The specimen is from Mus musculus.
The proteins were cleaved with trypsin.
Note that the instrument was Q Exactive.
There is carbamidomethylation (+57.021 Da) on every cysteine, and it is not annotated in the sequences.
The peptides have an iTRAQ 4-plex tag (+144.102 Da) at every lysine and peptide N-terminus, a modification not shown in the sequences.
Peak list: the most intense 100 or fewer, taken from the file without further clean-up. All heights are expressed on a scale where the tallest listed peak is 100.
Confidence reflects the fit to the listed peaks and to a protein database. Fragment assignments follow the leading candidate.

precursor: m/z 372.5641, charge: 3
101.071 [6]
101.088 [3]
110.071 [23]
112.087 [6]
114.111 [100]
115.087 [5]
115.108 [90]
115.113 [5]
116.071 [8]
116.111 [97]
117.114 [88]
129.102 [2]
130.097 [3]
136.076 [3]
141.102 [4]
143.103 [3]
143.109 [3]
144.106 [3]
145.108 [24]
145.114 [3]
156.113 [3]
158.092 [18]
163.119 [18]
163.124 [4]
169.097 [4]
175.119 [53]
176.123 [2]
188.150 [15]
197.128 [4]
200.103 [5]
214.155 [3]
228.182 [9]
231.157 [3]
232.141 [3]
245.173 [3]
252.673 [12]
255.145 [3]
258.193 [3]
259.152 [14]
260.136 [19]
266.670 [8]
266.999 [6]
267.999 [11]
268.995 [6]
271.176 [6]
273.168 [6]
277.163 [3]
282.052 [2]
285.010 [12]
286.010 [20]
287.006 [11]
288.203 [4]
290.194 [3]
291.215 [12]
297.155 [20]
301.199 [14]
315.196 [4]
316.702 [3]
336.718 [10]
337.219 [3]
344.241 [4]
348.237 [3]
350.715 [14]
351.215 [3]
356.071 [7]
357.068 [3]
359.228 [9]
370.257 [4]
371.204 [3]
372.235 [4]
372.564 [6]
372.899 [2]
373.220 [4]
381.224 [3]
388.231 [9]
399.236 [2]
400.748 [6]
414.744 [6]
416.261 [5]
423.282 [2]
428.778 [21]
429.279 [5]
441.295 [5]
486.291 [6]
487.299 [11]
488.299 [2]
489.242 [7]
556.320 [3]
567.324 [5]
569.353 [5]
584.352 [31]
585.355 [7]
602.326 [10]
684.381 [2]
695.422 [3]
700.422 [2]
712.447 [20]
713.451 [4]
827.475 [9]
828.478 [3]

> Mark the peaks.
y1 at 175.119, y2 at 288.203, y3 at 416.261, y4 at 487.299, y5 at 584.352, y6^2+ at 428.778, b1 at 260.136, b2^2+ at 266.670, b3^2+ at 315.196, b4 at 700.422, b4^2+ at 350.715, b5^2+ at 414.744, y1-NH3 at 158.092, y2-NH3 at 271.176, y3-NH3 at 399.236, y5-NH3 at 567.324, a1 at 232.141, p^3+ at 372.564, internal PAQ at 297.155, internal KPA at 441.295, internal KPAQ at 569.353, imm Q at 101.071, imm R-NH3 at 112.087, cleaved tag at 145.108, reporter at 114.111, reporter at 115.108, reporter at 115.113, reporter at 116.111, reporter at 117.114, y1 M+1 at 176.123, b4^2+ M+1 at 351.215, p^3+ M+1 at 372.899, y6^2+ M+1 at 429.279, y4 M+1 at 488.299, y5 M+1 at 585.355

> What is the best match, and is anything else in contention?
DKPAQIR
Confidence: 99%

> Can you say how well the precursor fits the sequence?
Theoretical m/z = 372.5640, thus error = +0.2 ppm.

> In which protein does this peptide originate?
T-complex protein 1 subunit delta (Cct4, P80315), residues 28 to 34.

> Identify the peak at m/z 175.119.
The peak at m/z 175.119 belongs to y1, i.e. the last residue (R), charge 1+.

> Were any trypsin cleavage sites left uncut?
The peptide contains none.